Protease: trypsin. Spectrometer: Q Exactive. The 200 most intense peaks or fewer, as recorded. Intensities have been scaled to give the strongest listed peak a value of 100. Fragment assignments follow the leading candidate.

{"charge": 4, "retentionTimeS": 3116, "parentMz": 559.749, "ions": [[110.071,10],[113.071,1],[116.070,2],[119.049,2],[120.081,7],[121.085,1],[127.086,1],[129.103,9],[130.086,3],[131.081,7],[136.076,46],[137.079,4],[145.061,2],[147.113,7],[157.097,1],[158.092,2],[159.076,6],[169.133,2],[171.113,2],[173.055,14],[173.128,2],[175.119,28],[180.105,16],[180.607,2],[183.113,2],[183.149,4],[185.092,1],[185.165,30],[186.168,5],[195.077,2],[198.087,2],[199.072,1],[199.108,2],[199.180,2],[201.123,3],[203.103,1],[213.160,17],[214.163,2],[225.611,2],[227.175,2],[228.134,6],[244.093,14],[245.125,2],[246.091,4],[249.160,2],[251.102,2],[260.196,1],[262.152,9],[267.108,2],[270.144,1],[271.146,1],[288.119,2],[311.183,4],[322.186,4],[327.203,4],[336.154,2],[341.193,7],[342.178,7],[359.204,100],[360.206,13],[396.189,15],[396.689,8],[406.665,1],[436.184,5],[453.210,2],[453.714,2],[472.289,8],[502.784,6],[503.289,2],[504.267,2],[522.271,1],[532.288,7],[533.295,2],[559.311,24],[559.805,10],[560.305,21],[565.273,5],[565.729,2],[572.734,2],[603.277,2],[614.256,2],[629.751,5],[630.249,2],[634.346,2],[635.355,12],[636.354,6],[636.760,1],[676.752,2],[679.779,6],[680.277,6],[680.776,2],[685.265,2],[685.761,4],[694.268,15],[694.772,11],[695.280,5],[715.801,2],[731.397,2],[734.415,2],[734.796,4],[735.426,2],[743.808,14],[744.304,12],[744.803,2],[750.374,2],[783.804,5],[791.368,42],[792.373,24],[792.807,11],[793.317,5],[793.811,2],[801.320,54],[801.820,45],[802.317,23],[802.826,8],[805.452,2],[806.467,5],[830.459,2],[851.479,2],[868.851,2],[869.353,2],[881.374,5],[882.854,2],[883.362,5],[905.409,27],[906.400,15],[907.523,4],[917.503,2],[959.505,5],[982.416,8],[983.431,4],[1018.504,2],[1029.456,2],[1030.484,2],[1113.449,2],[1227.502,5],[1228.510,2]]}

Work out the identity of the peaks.
imm(H) 110.071, imm(Y) 136.076, imm(Y) M+1 137.079, a2 145.061, internal-PS-CO 157.097, y1-NH3 158.092, b2 173.055, y1 175.119, y3++ 180.105, y3++ M+1 180.607, internal-PS 185.092, y4-NH3++ 228.134, b3 244.093, y2-NH3 245.125, internal-MN 246.091, y2 262.152, y3-H2O 341.193, y3-NH3 342.178, y3 359.204, y3 M+1 360.206, y4 472.289, y10-NH3++ 603.277, b11++ 629.751, b11++ M+1 630.249, y5 635.355, y5 M+1 636.354, b12-H2O++ 685.265, b12-NH3++ 685.761, b12++ 694.268, b12++ M+1 694.772, b12++ M+2 695.280, b13-H2O++ 734.796, b13++ 743.808, b13++ M+1 744.304, b13++ M+2 744.803, y6 750.374, b14-NH3++ 792.807, b14++ 801.320, b14++ M+1 801.820, b14++ M+2 802.317, b14++ M+3 802.826, b15++ 882.854

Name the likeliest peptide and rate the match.
DGAMNMTHRDEEVDYLPSR (confidence 99%)

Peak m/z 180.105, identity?
The peak at m/z 180.105 belongs to y3++, i.e. the last 3 residues (PSR), charge 2+.

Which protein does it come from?
Catalase isozyme 1 (CAT1, P30264), residues 378 to 396 (not unique: other genes encoding it, 1).

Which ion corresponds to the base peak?
m/z 359.204 is labelled y3, which refers to the last 3 residues (PSR), charge 1+.

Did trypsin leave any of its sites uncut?
Yes; the enzyme missed 1, after R9.